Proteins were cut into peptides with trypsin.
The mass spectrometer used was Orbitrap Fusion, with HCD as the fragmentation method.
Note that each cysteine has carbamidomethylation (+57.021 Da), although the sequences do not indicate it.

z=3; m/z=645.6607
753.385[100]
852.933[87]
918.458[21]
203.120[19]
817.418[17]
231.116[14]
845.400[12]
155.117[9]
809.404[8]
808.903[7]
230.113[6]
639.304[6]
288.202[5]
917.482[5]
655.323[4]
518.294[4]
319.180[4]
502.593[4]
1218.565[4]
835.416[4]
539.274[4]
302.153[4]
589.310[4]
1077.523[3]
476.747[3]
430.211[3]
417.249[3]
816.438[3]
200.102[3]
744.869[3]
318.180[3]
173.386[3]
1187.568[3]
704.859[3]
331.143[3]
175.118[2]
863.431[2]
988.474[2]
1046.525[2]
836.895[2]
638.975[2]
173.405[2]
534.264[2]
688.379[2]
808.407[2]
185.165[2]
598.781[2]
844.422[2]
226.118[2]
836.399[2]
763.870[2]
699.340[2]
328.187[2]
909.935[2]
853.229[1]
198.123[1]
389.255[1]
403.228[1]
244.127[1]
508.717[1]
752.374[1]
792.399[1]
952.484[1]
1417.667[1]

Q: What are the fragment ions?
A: 175.118 = y1 +R | 288.202 = y2 +L | 417.249 = y3 +E | 518.294 = y4 +T | 952.484 = y7 +RYD | 476.747 = y7(2+) | 534.264 = y8(2+) +D | 598.781 = y9(2+) +E | 655.323 = y10(2+) +I | 704.859 = y11(2+) +V | 753.385 = y12(2+) +P | 817.418 = y13(2+) +Q | 852.933 = y14(2+) +A | 918.458 = y15(2+) +M | 231.116 = b2 +VM | 302.153 = b3 +A | 430.211 = b4 +Q | 1417.667 = b12 | 744.869 = y12-17(2+) | 808.407 = y13-18(2+) | 808.903 = y13-17(2+) | 844.422 = y14-17(2+) | 909.935 = y15-17(2+) | 203.120 = a2 | 198.123 = internal QP-28 | 200.102 = internal AQ | 226.118 = internal QP | 331.143 = internal MAQ | 809.404 = y13-17(2+) M+1

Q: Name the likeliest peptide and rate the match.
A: VMAQPVIEDRYDTELR, 99%

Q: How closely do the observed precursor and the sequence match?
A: Computed m/z 645.6595, giving +1.8 ppm error.